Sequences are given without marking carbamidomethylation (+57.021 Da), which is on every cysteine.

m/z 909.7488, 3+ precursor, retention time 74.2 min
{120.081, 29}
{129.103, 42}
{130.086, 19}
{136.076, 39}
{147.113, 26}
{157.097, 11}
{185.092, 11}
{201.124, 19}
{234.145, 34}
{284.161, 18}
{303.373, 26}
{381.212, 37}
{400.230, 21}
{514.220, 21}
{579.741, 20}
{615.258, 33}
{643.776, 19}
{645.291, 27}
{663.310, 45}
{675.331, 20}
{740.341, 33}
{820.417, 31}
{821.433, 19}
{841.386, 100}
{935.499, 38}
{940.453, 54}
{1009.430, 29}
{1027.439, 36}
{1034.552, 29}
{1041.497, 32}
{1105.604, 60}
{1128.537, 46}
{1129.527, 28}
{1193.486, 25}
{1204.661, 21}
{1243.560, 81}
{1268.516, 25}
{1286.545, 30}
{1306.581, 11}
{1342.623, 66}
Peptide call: TTVM(+15.99)DVYNSMAGVVDSTVTNNMFSK (firm, 99%)
Elemental formula: C114H183N29O42S3 | Calculated mass: 2726.2238 Da | Mass error: +0.3 ppm | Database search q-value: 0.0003 | Precursor neutral mass: 2726.225 Da | Residues whose order the peaks leave open: T1-V6, Y7-S9, M10-G12, N20-M22
Peaks accounted for: 120.081 imm F, 129.103 y1-H2O, 130.086 y1-NH3, 136.076 imm Y, 147.113 y1, 157.097 internal GV, 185.092 b2-H2O, 201.124 internal TV, 234.145 y2, 284.161 b3-H2O, 381.212 y3, 645.291 b6-H2O, 663.310 b6, 740.341 y6, 841.386 y7, 940.453 y8, 1009.430 b9-H2O, 1027.439 b9, 1041.497 y9, 1128.537 y10, 1243.560 y11, 1268.516 b12-H2O, 1286.545 b12, 1342.623 y12

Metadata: Digest: trypsin. Fragmentation = HCD.